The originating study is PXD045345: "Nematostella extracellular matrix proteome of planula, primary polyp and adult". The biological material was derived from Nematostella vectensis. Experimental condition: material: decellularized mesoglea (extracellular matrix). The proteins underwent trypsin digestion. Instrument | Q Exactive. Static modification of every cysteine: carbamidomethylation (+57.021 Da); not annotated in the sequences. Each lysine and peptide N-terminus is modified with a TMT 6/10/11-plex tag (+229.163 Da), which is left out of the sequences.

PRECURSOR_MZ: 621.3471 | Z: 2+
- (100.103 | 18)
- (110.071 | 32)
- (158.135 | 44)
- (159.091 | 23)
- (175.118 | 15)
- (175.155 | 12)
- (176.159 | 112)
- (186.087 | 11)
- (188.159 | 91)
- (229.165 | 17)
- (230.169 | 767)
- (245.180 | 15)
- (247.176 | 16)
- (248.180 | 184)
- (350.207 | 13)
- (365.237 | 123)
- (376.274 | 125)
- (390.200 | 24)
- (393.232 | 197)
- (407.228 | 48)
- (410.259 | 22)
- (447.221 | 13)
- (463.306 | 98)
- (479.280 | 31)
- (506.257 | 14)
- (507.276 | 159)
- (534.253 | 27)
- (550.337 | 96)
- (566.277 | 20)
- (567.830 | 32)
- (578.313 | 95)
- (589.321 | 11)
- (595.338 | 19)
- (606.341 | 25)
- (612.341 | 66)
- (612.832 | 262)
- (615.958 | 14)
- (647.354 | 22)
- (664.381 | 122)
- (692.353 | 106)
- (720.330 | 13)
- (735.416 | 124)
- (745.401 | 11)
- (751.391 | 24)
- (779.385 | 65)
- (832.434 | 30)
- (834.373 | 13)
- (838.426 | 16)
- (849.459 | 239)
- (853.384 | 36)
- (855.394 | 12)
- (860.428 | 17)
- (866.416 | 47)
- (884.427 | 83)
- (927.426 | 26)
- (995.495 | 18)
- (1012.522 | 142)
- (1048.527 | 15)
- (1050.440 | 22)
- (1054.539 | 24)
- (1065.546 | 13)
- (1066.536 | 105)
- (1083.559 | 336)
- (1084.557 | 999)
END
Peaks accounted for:
376.274,y1
463.306,y2
550.337,y3
664.381,y4
735.416,y5
849.459,y6
393.232,b1
507.276,b2
578.313,b3
692.353,b4
779.385,b5
866.416,b6
647.354,y4-NH3
832.434,y6-NH3
365.237,a1
479.280,a2
751.391,a5
838.426,a6
612.341,prec-H2O++
612.832,prec-NH3++
230.169,tag ion
Assignment: YNANSSK (prob. 0.99)
Modifications: only the fixed ones; Error: -1.7 ppm; Share of listed intensity explained: 51%; Backbone bonds with an ion: 6 of 6; Species: Nematostella vectensis; Measured neutral mass: 1240.680 Da; Order not shown by the fragments: none